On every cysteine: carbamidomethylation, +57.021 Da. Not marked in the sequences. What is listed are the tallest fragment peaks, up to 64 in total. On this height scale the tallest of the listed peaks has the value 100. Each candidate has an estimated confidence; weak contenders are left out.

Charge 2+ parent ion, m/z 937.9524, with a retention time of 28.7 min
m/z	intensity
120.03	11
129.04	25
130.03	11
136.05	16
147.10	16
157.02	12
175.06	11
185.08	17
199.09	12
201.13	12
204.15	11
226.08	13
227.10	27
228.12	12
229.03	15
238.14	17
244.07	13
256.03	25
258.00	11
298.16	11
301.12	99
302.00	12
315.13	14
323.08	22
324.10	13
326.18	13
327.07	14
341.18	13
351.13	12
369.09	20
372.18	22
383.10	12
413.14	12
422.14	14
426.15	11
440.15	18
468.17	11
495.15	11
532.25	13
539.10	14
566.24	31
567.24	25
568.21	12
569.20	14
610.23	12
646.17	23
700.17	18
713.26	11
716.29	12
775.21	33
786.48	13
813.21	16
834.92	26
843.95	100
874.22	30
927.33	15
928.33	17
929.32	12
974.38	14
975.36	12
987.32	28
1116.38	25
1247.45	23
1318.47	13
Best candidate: TSPGTLAMELVENCAPGK
Est. probability: 99%
Modifications: only the fixed ones
Molecular formula: C78H131N21O28S2
Backbone bonds with an ion: 14 of 17
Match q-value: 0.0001
Source protein: Probable cleavage and polyadenylation specificity factor subunit 2 (Cpsf100, Q9V3D6)
Position in protein: 360-377
Taxon: Drosophila melanogaster
Neutral mass: 1873.890 Da
Residues whose order the peaks leave open: T1-S2, P3-T5
Explained peaks: 129.04 [y1-H2O] | 147.10 [y1] | 204.15 [y2] | 258.00 [a3] | 301.12 [y3] | 315.13 [a4] | 372.18 [y4] | 426.15 [b5-H2O] | 532.25 [y5] | 539.10 [b6-H2O] | 610.23 [b7-H2O] | 646.17 [y6] | 716.29 [y13 2+] | 775.21 [y7] | 843.95 [y16 2+] | 874.22 [y8] | 987.32 [y9] | 1116.38 [y10] | 1247.45 [y11] | 1318.47 [y12]

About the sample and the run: Organisms in this study: Drosophila melanogaster and Homo sapiens. Proteins were proteolysed with trypsin. The instrument in this experiment was Orbitrap Fusion. The fragment scans are low resolution (about ±0.5 m/z).